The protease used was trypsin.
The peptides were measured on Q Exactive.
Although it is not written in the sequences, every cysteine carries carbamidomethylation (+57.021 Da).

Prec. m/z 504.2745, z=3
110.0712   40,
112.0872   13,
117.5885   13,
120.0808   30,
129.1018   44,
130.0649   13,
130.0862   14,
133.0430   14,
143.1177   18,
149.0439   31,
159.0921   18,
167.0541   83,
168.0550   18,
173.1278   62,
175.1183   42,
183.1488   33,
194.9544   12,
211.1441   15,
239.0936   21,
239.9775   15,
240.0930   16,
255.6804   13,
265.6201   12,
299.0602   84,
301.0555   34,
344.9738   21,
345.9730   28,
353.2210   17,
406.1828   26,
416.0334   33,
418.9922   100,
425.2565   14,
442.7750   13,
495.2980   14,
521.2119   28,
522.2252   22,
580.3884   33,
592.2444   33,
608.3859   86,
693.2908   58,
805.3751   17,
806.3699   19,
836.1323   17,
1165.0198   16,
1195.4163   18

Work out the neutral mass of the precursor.
Neutral mass = 3 × (m/z − 1.00728) = 1509.802 Da.

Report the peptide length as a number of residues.
Peptide length = 14 residues.

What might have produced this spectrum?
- IGRPLAPLTADCAR	high

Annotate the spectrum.
608.39 [b6+] | 693.29 [y6+] | 175.12 [y1+] | 580.39 [a6+] | 592.24 [y5+] | 521.21 [y4+] | 406.18 [y3+] | 806.37 [y7+] | 143.12 [a2+] | 353.22 [b7++] | 133.04 [immonium C(cam)] | 112.09 [immonium R-NH3]

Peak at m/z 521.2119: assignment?
That's y4+ at m/z 521.2119, in other words the last 4 residues (DCAR), charge 1+.

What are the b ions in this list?
b6 and b7.